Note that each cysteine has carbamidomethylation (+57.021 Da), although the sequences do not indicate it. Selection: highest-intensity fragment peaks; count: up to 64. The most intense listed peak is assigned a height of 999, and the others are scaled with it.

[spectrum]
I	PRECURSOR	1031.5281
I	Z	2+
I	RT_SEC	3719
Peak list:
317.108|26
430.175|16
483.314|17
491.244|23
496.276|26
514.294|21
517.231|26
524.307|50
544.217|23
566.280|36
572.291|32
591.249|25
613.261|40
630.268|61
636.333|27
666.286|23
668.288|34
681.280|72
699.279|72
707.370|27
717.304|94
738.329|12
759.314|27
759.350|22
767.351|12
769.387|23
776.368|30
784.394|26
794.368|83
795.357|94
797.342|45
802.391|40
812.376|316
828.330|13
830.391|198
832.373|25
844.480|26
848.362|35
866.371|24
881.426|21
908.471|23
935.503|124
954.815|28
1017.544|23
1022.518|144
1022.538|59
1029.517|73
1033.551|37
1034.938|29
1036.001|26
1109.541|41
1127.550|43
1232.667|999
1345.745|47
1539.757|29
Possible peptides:
  ELASDNSIPLSPQWLYTK (confidence 90%)
Mods: none; Monoisotopic mass: 2061.0419 Da; Mass error: -0.1 ppm; Neutral mass: 2061.042 Da; Order not fixed by the main ion series: E1-N6, P9-L10, P12-W14, L15-K18
Explained peaks: 524.307: y4, 935.503: y7, 1022.538: y8, 1232.667: y10, 1345.745: y11, 630.268: b6, 717.304: b7, 830.391: b8, 1127.550: b11, 812.376: b8-H2O, 1109.541: b11-H2O, 802.391: a8, 1022.518: parent-H2O 2+, 317.108: internal-SDN

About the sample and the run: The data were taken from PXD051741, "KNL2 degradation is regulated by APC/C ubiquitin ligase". Source organism: Arabidopsis thaliana. The sample: extract: IgG bead affinity purification, in-gel tryptic digest. The protein sample was treated with trypsin for digestion. Instrument = maXis.